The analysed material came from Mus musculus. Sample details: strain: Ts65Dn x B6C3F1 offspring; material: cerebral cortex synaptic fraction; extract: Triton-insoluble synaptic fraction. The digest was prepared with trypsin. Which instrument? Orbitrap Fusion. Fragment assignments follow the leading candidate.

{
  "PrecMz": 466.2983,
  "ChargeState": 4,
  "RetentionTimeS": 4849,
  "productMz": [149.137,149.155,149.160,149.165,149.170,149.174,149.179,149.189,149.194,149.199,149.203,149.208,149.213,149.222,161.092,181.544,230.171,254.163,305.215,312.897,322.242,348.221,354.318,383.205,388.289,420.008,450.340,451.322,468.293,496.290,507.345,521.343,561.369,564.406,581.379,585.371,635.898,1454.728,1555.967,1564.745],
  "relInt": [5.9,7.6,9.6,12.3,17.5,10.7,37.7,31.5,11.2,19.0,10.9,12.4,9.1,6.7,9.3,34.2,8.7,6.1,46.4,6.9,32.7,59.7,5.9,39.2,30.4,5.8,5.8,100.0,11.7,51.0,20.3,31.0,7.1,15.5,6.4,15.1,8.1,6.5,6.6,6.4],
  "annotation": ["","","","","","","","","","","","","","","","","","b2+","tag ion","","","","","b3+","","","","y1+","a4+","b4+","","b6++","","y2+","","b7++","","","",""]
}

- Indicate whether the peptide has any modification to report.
  Yes, the following: a TMTpro tag on K6 and a TMTpro tag on K10.

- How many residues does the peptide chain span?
  A total of 10 residues.

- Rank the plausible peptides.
  RPEILK(tmtpro)QEIK(tmtpro) [99%]

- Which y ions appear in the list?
  y1 and y2.

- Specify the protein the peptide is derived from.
  AP-2 complex subunit beta (Ap2b1, Q9DBG3), residues 313 to 322.